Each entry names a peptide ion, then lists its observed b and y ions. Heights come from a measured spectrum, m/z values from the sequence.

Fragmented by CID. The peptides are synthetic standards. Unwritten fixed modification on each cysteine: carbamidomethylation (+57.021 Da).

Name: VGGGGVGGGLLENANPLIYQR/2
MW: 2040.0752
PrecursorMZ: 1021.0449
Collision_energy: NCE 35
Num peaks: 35
303.178 4 y2
328.162 2 b5
427.230 5 b6
466.241 91 y3
484.251 1 b7
579.325 19 y4
598.294 1 b9
665.859 1 y11^2
692.409 2 y5
711.378 8 b10
779.423 2 y14^2
789.462 100 y6
807.934 7 y15^2
824.462 10 b11
903.505 35 y7
914.489 2 y18^2
943.000 9 y19^2
953.505 13 b12
971.511 1 y20^2
974.542 17 y8
1067.548 6 b13
1088.585 35 y9
1138.585 14 b14
1217.627 37 y10
1252.628 41 b15
1330.711 28 y11
1349.681 2 b16
1443.795 7 y12
1462.765 9 b17
1500.817 5 y13
1557.838 15 y14
1575.849 47 b18
1614.860 27 y15
1738.912 6 b19
1866.971 3 b20

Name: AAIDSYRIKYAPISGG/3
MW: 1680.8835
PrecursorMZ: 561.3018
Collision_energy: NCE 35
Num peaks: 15
220.093 8 y3
430.230 9 y5
458.225 2 b5
509.788 1 b9^2
626.838 15 b11^2
656.356 2 y12^2
664.330 2 y7
675.364 3 b12^2
713.870 11 y13^2
731.906 100 b13^2
770.412 27 y14^2
775.422 79 b14^2
777.389 3 b7
803.933 3 b15^2
890.473 3 b8

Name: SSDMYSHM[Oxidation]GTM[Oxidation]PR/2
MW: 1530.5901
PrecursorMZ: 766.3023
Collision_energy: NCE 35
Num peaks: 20
272.172 30 y2
290.098 20 b3
419.207 20 y3
431.189 10 y7^2
474.705 10 y8^2
556.237 30 y9^2
577.276 90 y5
584.202 30 b5
621.757 100 y10^2
671.234 40 b6
679.270 30 y11^2
722.786 30 y12^2
724.312 90 y6
808.293 40 b7
861.371 70 y7
948.403 100 y8
955.328 30 b8
1111.466 30 y9
1242.506 20 y10
1260.433 30 b11

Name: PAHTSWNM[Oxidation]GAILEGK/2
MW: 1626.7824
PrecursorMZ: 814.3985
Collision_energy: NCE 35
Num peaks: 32
306.156 7 b3
333.177 13 y3
407.204 9 b4
446.261 30 y4
494.236 7 b5
535.230 7 b10^2
559.345 20 y5
567.784 2 y10^2
591.772 6 b11^2
630.382 6 y6
648.314 7 b12^2
661.824 13 y12^2
680.315 11 b6
687.404 19 y7
712.835 17 b13^2
730.354 100 y13^2
741.346 9 b14^2
765.872 15 y14^2
794.358 11 b7
834.439 9 y8
941.393 11 b8
948.482 28 y9
998.415 6 b9
1069.452 22 b10
1134.561 33 y10
1182.536 41 b11
1221.593 50 y11
1295.620 33 b12
1322.641 41 y12
1424.663 35 b13
1459.700 2 y13
1481.684 4 b14

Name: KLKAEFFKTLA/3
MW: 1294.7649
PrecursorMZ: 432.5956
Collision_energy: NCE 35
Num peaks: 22
203.139 5 y2
242.186 7 b2
285.684 12 b5^2
290.179 5 y5^2
304.187 2 y3
359.218 22 b6^2
363.713 12 y6^2
370.281 2 b3
441.318 2 b4
463.753 2 y8^2
496.800 45 b8^2
527.800 100 y9^2
547.324 22 b9^2
570.361 11 b5
579.350 34 y5
584.342 5 y10^2
603.866 63 b10^2
717.429 4 b6
726.419 13 y6
864.498 6 b7
926.498 4 y8
992.593 1 b8

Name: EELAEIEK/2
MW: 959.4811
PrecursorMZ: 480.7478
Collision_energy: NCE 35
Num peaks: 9
147.113 4 y1
259.092 4 b2
276.155 14 y2
351.705 18 y6^2
372.177 2 b3
389.239 50 y3
518.282 100 y4
589.319 46 y5
702.403 19 y6

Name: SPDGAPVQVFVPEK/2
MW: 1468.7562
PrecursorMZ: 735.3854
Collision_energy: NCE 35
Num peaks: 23
300.119 3 b3
357.140 2 b4
373.208 31 y3
428.178 20 b5
472.277 8 y4
473.274 2 y8^2
521.800 6 y9^2
619.345 9 y5
624.299 3 b7
643.343 2 y12^2
691.869 6 y13^2
718.413 6 y6
752.357 1 b8
846.472 5 y7
851.426 6 b9
945.540 2 y8
998.494 6 b10
1042.593 100 y9
1097.563 34 b11
1113.630 3 y10
1170.652 6 y11
1285.679 4 y12
1323.658 2 b13

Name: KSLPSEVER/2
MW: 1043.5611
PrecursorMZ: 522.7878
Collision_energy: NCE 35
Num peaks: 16
175.119 10 y1
216.134 3 b2
304.162 3 y2
329.218 11 b3
358.682 12 y6^2
403.230 7 y3
415.224 11 y7^2
513.303 74 b5
532.273 4 y4
619.305 7 y5
642.346 4 b6
716.357 100 y6
741.414 2 b7
829.441 25 y7
870.457 7 b8
916.473 66 y8

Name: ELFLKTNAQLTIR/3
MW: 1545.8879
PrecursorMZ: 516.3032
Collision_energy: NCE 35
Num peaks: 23
175.119 5 y1
243.134 7 b2
251.671 12 y4^2
288.203 12 y2
315.700 24 y5^2
351.219 21 y6^2
389.251 79 y3
390.202 19 b3
408.240 7 y7^2
458.764 40 y8^2
459.258 19 b8^2
502.335 100 y4
503.286 33 b4
522.812 83 y9^2
579.354 43 y10^2
630.393 29 y5
631.381 19 b5
652.888 88 y11^2
701.430 7 y6
709.430 2 y12^2
815.473 5 y7
916.521 5 y8
917.509 2 b8

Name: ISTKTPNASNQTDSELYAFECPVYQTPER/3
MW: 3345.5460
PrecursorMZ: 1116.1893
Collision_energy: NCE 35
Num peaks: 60
397.196 1 y6^2
401.214 13 y3
495.256 3 y8^2
502.262 29 y4
507.764 2 b10^2
531.314 6 b5
571.794 2 b11^2
575.271 7 y9^2
622.318 3 b12^2
630.321 24 y5
713.327 9 y11^2
723.347 4 b14^2
742.409 3 b7
748.846 5 y12^2
787.868 7 b15^2
793.384 55 y6
813.446 7 b8
830.377 7 y13^2
844.410 5 b16^2
886.919 4 y14^2
892.452 7 y7
900.479 8 b9
925.942 12 b17^2
951.441 8 y15^2
961.461 28 b18^2
989.505 100 y8
994.957 9 y16^2
1014.521 9 b10
1034.995 12 b19^2
1052.470 11 y17^2
1099.516 48 b20^2
1102.994 3 y18^2
1142.580 3 b11
1149.536 87 y9
1167.023 3 y19^2
1179.531 24 b21^2
1224.045 2 y20^2
1228.058 1 b22^2
1243.628 3 b12
1267.561 2 y21^2
1277.592 17 b23^2
1278.578 57 y10
1358.655 18 b13
1360.101 11 y23^2
1408.627 20 y24^2
1423.153 27 b25^2
1425.647 57 y11
1445.687 4 b14
1459.151 3 y25^2
1473.677 23 b26^2
1496.684 32 y12
1523.198 2 y26^2
1573.722 3 y27^2
1574.729 2 b15
1586.724 9 b28^2
1659.747 11 y13
1687.813 6 b16
1772.831 3 y14
1850.877 3 b17
1921.914 4 b18